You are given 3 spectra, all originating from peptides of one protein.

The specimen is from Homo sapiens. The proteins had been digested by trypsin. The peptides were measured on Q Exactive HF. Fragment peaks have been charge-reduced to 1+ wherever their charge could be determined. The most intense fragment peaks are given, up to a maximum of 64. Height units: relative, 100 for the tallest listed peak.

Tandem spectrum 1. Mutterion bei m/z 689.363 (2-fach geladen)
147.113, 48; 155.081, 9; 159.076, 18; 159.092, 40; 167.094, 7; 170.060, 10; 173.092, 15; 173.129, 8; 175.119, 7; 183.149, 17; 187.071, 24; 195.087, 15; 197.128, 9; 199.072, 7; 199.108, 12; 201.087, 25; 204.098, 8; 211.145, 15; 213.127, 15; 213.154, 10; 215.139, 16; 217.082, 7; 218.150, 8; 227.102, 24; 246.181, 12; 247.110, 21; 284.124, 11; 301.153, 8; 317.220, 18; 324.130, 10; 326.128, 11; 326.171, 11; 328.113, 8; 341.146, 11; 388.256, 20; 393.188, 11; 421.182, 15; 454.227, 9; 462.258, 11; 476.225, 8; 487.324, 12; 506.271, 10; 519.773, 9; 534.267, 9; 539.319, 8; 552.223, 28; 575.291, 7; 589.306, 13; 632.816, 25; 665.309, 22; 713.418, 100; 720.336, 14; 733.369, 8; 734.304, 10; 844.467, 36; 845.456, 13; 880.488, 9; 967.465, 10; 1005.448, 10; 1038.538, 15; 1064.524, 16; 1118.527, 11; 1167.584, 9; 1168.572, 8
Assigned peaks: 147.113 (y1+ +K), 317.220 (y3+ +GL), 388.256 (y4+ +A), 487.324 (y5+ +V), 713.418 (y7+ +PE), 844.467 (y8+ +M), 1038.538 (y10+ +GH), 519.773 (y10++), 1167.584 (y11+ +E), 632.816 (y12++ +P), 211.145 (b2+ +LP), 534.267 (b5+ +EGH), 665.309 (b6+ +M), 1118.527 (b11+), 575.291 (y11-H2O++), 183.149 (a2+), 506.271 (a5+), 284.124 (int PEG), 324.130 (int EGH), 326.128 (int GHM), 326.171 (int PEV), 421.182 (int PEGH), 454.227 (int PEVAG), 552.223 (int PEGHM)
Potential peptides:
1. LPEGHMPEVAGLK, secure

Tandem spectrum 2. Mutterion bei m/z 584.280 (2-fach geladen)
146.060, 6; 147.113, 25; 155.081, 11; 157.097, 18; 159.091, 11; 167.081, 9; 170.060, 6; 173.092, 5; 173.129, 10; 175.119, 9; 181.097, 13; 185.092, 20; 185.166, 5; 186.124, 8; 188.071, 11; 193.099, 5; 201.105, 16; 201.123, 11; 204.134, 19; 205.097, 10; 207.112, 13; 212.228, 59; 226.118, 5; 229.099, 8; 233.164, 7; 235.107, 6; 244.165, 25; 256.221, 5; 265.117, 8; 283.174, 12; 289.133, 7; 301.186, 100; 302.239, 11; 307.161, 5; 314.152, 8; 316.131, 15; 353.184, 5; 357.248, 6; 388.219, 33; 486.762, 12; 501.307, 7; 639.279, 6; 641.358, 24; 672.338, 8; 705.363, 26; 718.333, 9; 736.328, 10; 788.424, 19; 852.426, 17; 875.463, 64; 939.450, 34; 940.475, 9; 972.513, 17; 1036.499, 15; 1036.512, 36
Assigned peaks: 147.113 (y1+ +K), 204.134 (y2+ +G), 301.186 (y3+ +P), 388.219 (y4+ +S), 501.307 (y5+ +L), 705.363 (y7+ +GM[Oxidation]), 353.184 (y7++), 852.426 (y8+ +F), 939.450 (y9+ +S), 1036.512 (y10+ +P), 229.099 (b2+ +MP), 316.131 (b3+ +S), 186.124 (y2-H2O+), 283.174 (y3-H2O+), 641.358 (y7-CH4SO+), 788.424 (y8-CH4SO+), 875.463 (y9-CH4SO+), 972.513 (y10-CH4SO+), 201.105 (a2+)
Potential peptides:
1. MPSFGM[Oxidation]LSPGK, secure

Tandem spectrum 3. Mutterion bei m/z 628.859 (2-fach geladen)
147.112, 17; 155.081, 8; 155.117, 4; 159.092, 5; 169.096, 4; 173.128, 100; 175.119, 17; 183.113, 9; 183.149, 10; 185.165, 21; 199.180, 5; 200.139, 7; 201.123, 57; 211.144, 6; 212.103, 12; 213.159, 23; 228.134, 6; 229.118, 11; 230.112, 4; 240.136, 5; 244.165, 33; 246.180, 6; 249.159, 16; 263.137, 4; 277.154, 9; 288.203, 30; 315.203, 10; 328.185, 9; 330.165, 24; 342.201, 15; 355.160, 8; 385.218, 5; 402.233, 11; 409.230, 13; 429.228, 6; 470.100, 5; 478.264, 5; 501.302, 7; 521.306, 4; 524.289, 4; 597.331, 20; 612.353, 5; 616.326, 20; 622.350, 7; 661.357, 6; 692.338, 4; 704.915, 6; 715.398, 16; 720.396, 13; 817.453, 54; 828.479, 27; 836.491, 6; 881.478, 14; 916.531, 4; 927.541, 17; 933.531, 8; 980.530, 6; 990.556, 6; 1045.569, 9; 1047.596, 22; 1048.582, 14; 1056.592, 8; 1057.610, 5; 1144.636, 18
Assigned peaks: 147.112 (y1+ +K), 244.165 (y2+ +P), 315.203 (y3+ +A), 402.233 (y4+ +S), 501.302 (y5+ +V), 616.326 (y6+ +D), 715.398 (y7+ +V), 828.479 (y8+ +L), 927.541 (y9+ +V), 1056.592 (y10+ +E), 201.123 (b2+ +SI), 330.165 (b3+ +E), 429.228 (b4+ +V), 183.113 (b2-H2O+), 173.128 (a2+), 169.096 (int AP), 185.165 (int VL-CO), 213.159 (int VL), 229.118 (int EV), 328.185 (int LVD), 342.201 (int IEV)
Potential peptides:
1. SIEVLVDVSAPK, secure

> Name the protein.
Protein AHNAK2 (AHNAK2, Q8IVF2).